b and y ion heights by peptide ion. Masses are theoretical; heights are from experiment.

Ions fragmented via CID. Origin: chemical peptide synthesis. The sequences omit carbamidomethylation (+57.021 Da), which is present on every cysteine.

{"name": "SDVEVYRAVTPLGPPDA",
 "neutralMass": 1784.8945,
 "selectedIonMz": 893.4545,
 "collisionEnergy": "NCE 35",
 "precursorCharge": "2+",
 "mzs": [302.1347, 399.1874, 431.1772, 456.2089, 460.7273, 510.2614, 530.2457, 547.3036, 569.2930, 609.3117, 665.8537, 666.3457, 678.3695, 693.3090, 694.3644, 742.8908, 767.3934, 791.4172, 792.4250, 848.9307, 849.4101, 866.4618, 920.4472, 937.4989, 1019.5156, 1093.6000, 1120.5634, 1217.6161, 1256.6633, 1330.7002, 1355.7318, 1387.7216, 1484.7744, 1581.8271],
 "intensities": [1, 10, 1, 10, 1, 1, 2, 1, 1, 1, 1, 91, 2, 2, 1, 1, 74, 2, 1, 4, 9, 3, 3, 4, 79, 4, 100, 1, 4, 14, 1, 12, 1, 1],
 "assignment": ["y3", "y4", "b4", "y5", "b8++", "b9++", "b5", "y11++", "y6", "b11++", "b12++", "y7", "y13++", "b6", "b13++", "y14++", "y8", "b15++", "y15++", "b16++", "b7", "y9", "b8", "y10", "b9", "y11", "b10", "b11", "y12", "b12", "y13", "b13", "y14", "b15"]}

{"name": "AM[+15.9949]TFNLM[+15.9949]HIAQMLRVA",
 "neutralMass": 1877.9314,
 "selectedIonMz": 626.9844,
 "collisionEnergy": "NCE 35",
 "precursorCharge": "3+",
 "mzs": [189.1234, 219.0798, 295.1782, 320.1275, 345.2245, 359.2074, 451.2680, 458.3085, 467.1959, 489.7122, 519.7975, 546.2543, 581.2388, 581.7728, 589.3490, 593.3152, 645.8021, 649.8572, 694.3229, 706.8787, 711.3223, 717.4076, 767.8644, 780.4129, 788.4447, 830.9367, 841.3583, 845.9149, 895.4492, 901.5288, 904.4544, 978.4172, 1038.5876, 1091.5012, 1162.5383, 1185.6230, 1290.5969],
 "intensities": [1, 5, 1, 3, 4, 2, 1, 11, 1, 2, 6, 12, 9, 9, 17, 10, 5, 6, 2, 12, 9, 16, 3, 25, 17, 100, 2, 12, 7, 2, 1, 1, 1, 1, 1, 1, 1],
 "assignment": ["y2", "b2", "y5++", "b3", "y3", "y6++", "y8++", "y4", "b4", "b8++", "y9++", "b9++", "b5", "b10++", "y5", "y10++", "b11++", "y11++", "b6", "y12++", "b12++", "y6", "b13++", "y13++", "y7", "y14++", "b7", "b14++", "b15++", "y8", "y15++", "b8", "y9", "b9", "b10", "y10", "b11"]}

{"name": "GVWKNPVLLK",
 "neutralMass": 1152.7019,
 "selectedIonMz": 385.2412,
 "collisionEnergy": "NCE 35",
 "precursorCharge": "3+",
 "mzs": [147.1128, 157.0972, 187.1441, 236.6783, 260.1969, 285.2047, 293.1608, 341.6872, 343.1765, 373.2809, 391.2214, 406.2737, 447.7634, 471.2714, 472.3493, 499.3133, 504.3055, 548.8475, 569.4021, 585.3143, 682.3671, 683.4450, 781.4355, 811.5400, 894.5196],
 "intensities": [1, 11, 1, 1, 2, 12, 1, 14, 2, 61, 5, 4, 1, 2, 2, 100, 1, 1, 2, 6, 1, 1, 1, 1, 1],
 "assignment": ["y1", "b2", "y3++", "y4++", "y2", "y5++", "b5++", "b6++", "b3", "y3", "b7++", "y7++", "b8++", "b4", "y4", "y8++", "b9++", "y9++", "y5", "b5", "b6", "y6", "b7", "y7", "b8"]}

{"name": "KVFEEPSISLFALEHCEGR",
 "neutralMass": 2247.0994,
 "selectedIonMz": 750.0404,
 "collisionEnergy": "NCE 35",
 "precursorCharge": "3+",
 "mzs": [228.1707, 232.1404, 261.1105, 317.1658, 329.6399, 361.1830, 375.2391, 394.1612, 409.2082, 450.7032, 486.2218, 504.2816, 509.2662, 521.2137, 559.7560, 565.8082, 616.2980, 633.3243, 639.3425, 658.2726, 674.8610, 716.3561, 730.3770, 731.4030, 759.8721, 787.3152, 795.9243, 808.3985, 817.4091, 864.4538, 872.9198, 900.3992, 930.4931, 937.4411, 944.4691, 971.4363, 1010.9753, 1017.5251, 1037.5011, 1060.5095, 1118.5048, 1130.6093, 1231.5889, 1277.6776, 1318.6208, 1348.7147, 1431.7050, 1461.7988, 1518.7369, 1590.8414, 1615.7897, 1744.8323],
 "intensities": [1, 3, 1, 1, 4, 1, 1, 1, 1, 3, 5, 3, 1, 10, 4, 1, 3, 8, 2, 19, 2, 2, 1, 1, 1, 16, 1, 51, 1, 12, 19, 11, 3, 19, 2, 11, 100, 2, 1, 49, 8, 5, 1, 2, 4, 2, 1, 1, 1, 1, 1, 1],
 "assignment": ["b2", "y2", "y4++", "b5++", "y5++", "y3", "b3", "y6++", "b7++", "y7++", "y8++", "b4", "b9++", "y4", "y9++", "b10++", "y10++", "b5", "b11++", "y5", "b12++", "y12++", "b6", "b13++", "y13++", "y6", "b14++", "y14++", "b7", "b15++", "y15++", "y7", "b8", "y16++", "b16++", "y8", "y17++", "b9", "b18++", "y18++", "y9", "b10", "y10", "b11", "y11", "b12", "y12", "b13", "y13", "b14", "y14", "y15"]}

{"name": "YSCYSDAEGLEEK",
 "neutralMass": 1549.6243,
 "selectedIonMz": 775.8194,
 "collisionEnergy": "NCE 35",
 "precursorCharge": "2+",
 "mzs": [251.1026, 276.1554, 388.1953, 405.1980, 411.1333, 489.2247, 518.2820, 574.1966, 575.3035, 650.7717, 661.2286, 694.2877, 704.3461, 847.2927, 890.4102, 976.3353, 977.4422, 1033.3568, 1140.5055, 1146.4408, 1275.4834, 1300.5361, 1387.5682, 1404.5260],
 "intensities": [4, 5, 4, 15, 15, 1, 9, 11, 47, 95, 6, 15, 26, 7, 35, 16, 100, 5, 52, 15, 10, 14, 5, 19],
 "assignment": ["b2", "y2", "y7++", "y3", "b3", "y9++", "y4", "b4", "y5", "y11++", "b5", "y12++", "y6", "b7", "y8", "b8", "y9", "b9", "y10", "b10", "b11", "y11", "y12", "b12"]}

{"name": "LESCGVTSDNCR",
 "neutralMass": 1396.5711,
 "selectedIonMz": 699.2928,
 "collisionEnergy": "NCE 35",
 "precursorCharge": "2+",
 "mzs": [243.1339, 330.1660, 335.1496, 426.1874, 449.1925, 490.1966, 534.7135, 547.2181, 564.2195, 578.2295, 642.7508, 646.2865, 651.2515, 747.3342, 752.2992, 834.3662, 851.3676, 908.3890, 949.3931, 1063.4360, 1068.4197, 1155.4518, 1223.4667, 1284.4944],
 "intensities": [5, 4, 3, 1, 11, 4, 5, 3, 13, 61, 6, 23, 37, 8, 100, 3, 11, 32, 6, 2, 12, 23, 2, 1],
 "assignment": ["b2", "b3", "y2", "y7++", "y3", "b4", "y9++", "b5", "y4", "y10++", "y11++", "b6", "y5", "b7", "y6", "b8", "y7", "y8", "b9", "b10", "y9", "y10", "b11", "y11"]}

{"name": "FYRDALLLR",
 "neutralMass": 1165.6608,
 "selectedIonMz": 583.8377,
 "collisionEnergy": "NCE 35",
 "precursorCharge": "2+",
 "mzs": [175.1190, 288.2030, 293.2078, 311.1390, 327.1557, 383.6978, 401.2871, 428.7718, 440.2398, 467.2401, 496.7818, 510.3035, 514.3712, 585.4083, 653.3042, 700.4352, 766.3882, 856.5363, 879.4723, 992.5564, 1019.5997],
 "intensities": [31, 12, 1, 7, 2, 3, 19, 13, 1, 32, 11, 67, 20, 2, 10, 74, 29, 2, 78, 100, 9],
 "assignment": ["y1", "y2", "y5++", "b2", "b5++", "b6++", "y3", "y7++", "b7++", "b3", "b8++", "y8++", "y4", "y5", "b5", "y6", "b6", "y7", "b7", "b8", "y8"]}